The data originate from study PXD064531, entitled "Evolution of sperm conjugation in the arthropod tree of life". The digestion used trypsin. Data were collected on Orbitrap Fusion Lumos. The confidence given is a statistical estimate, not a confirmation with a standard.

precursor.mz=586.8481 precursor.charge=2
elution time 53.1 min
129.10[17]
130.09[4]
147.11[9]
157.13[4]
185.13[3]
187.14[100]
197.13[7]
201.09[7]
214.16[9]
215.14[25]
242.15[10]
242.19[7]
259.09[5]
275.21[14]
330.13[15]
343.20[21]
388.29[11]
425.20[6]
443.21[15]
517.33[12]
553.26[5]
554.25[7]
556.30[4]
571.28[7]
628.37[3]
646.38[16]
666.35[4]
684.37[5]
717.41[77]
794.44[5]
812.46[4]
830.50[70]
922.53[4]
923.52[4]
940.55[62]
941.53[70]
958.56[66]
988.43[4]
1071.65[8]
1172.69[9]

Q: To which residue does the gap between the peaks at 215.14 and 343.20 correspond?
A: gap=128.06; residue=glutamine (Q); residue mass=128.06

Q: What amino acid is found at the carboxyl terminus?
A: Lysine (K).

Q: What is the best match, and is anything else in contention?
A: TLQIAEELKK (confidence 99%)

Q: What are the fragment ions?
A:
  129.10 y1-H2O
  130.09 y1-NH3
  147.11 y1
  157.13 int. IA-CO
  185.13 int. IA
  187.14 a2
  197.13 b2-H2O
  201.09 int. AE
  214.16 int. LQ-CO
  215.14 b2
  242.15 int. LQ
  242.19 int. LK
  259.09 int. EE
  275.21 y2
  330.13 int. AEE
  343.20 b3
  388.29 y3
  443.21 int. IAEE
  517.33 y4
  628.37 y5-H2O
  646.38 y5
  717.41 y6
  830.50 y7
  940.55 y8-H2O
  941.53 y8-NH3
  958.56 y8
  1071.65 y9
  1172.69 parent